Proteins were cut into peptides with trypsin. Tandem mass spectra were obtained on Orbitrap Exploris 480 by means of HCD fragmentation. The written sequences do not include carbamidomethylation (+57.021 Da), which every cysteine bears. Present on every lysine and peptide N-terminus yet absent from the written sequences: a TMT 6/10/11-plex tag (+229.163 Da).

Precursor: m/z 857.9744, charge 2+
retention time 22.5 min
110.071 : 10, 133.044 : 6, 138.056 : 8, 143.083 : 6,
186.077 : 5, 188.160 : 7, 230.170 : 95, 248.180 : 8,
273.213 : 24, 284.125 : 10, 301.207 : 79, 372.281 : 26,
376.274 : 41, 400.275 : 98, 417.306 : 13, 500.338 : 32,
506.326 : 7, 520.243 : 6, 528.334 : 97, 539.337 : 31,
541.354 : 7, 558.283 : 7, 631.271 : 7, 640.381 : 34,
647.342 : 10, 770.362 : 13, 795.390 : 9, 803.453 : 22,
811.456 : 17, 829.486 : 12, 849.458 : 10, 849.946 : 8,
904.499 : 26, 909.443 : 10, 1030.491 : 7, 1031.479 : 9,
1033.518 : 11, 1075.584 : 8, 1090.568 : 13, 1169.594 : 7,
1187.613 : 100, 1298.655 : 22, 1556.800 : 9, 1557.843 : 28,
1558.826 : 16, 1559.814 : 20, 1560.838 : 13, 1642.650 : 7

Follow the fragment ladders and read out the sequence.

The neutral mass calculated from the precursor m/z 857.9744 and charge 2+ is 1713.934 Da.

y-ion ladder, read starting at the C-terminus, from H2O plus a proton (19.018):
y1 376.274: +357.256 = K(+229.16)
y2 539.337: +163.063 = Y
y3 640.381: +101.044 = T
y4 803.453: +163.072 = Y
y5 904.499: +101.046 = T
y ion 1090.568: +186.069 = a gap that could be W, or A + D, or E + G
y ion 1187.613: +97.045 = P
Subtracting the last y ion from MH+: 527.33 = a gap of unknown composition

b ladder as read from the N-terminus, with a proton (1.007) as the base:
b1 301.207: +300.200 = A with the terminal +229.16
b2 400.275: +99.068 = V
b3 528.334: +128.059 = Q
b ion 811.456: +283.122 = a gap that could be P + W

Combined: AVQP[186.069 Da]TYTYK. These steps give only the mass of each gap.

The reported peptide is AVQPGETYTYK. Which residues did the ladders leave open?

186.069 = GE (calculated 186.064)
The peptide's calculated mass is 1713.934 Da.

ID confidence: firm
Fragment matches:
| m/z | ion |
|---|---|
| 1187.613 | y8 |
| 400.275 | b2 |
| 528.334 | b3 |
| 230.170 | whole tag |
| 301.207 | b1 |
| 376.274 | y1 |
| 640.381 | y3 |
| 500.338 | a3 |
| 539.337 | y2 |
| 372.281 | a2 |
| 904.499 | y5 |
| 273.213 | a1 |
| 803.453 | y4 |
| 1298.655 | y9-NH3 |
| 811.456 | b6 |
| 1090.568 | y7 |
| 849.458 | precursor-NH3^2+ |
| 284.125 | int(PGE) |
| 1169.594 | y8-H2O |